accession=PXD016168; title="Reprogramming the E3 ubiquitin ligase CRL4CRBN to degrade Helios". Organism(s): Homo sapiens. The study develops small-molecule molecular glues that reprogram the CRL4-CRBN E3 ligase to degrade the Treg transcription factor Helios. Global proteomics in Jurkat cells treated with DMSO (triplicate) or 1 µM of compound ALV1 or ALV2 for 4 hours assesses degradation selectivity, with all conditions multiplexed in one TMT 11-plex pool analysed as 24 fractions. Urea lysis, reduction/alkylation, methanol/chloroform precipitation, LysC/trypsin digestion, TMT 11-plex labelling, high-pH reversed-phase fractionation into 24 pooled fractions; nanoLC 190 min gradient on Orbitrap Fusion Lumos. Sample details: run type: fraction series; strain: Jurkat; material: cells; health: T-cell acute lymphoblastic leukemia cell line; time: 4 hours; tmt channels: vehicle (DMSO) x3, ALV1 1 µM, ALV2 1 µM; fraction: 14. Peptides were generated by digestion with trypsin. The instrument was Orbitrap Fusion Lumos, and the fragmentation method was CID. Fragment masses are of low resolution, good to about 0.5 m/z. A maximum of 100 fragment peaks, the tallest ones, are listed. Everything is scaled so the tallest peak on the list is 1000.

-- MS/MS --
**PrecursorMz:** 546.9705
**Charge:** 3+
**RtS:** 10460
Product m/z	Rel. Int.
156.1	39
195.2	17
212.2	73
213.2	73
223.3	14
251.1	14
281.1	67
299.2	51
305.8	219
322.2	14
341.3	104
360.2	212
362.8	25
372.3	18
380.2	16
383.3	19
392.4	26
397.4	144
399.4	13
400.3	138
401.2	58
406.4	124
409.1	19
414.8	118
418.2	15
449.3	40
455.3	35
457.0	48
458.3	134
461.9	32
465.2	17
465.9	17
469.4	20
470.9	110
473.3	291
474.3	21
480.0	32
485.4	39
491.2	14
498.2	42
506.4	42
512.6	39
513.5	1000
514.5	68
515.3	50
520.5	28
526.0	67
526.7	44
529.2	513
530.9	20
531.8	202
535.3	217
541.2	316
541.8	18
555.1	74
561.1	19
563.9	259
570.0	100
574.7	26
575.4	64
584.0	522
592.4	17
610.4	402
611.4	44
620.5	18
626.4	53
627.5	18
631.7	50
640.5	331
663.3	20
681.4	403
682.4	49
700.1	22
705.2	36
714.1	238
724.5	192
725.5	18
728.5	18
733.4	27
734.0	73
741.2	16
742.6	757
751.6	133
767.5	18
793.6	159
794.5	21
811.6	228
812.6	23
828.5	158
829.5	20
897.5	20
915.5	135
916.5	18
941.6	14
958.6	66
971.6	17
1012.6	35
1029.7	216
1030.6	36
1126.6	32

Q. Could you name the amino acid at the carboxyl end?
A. H (histidine).

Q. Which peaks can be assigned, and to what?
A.
| m/z | ion |
|---|---|
| 156.1 | y1 |
| 360.2 | y3 |
| 473.3 | y4 |
| 610.4 | y5 |
| 681.4 | y6 |
| 341.3 | y6++ |
| 828.5 | y7 |
| 414.8 | y7++ |
| 915.5 | y8 |
| 458.3 | y8++ |
| 1126.6 | y10 |
| 563.9 | y10++ |
| 400.3 | b2 |
| 513.5 | b3 |
| 724.5 | b5 |
| 811.6 | b6 |
| 406.4 | b6++ |
| 958.6 | b7 |
| 480.0 | b7++ |
| 1029.7 | b8 |
| 584.0 | b9++ |
| 640.5 | b10++ |
| 714.1 | b11++ |
| 742.6 | b12++ |
| 455.3 | y4-H2O |
| 449.3 | y8-H2O++ |
| 793.6 | b6-H2O |
| 397.4 | b6-H2O++ |
| 470.9 | b7-H2O++ |
| 485.4 | a3 |
| 541.2 | p-H2O+++ |
| 474.3 | y4 M+1 |
| 514.5 | b3 M+1 |
| 682.4 | y6 M+1 |
| 725.5 | b5 M+1 |
| 812.6 | b6 M+1 |
| 829.5 | y7 M+1 |
| 916.5 | y8 M+1 |
| 1030.6 | b8 M+1 |

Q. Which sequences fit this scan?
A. [+229.1629]-GIIPNSFAHIFGH [99%]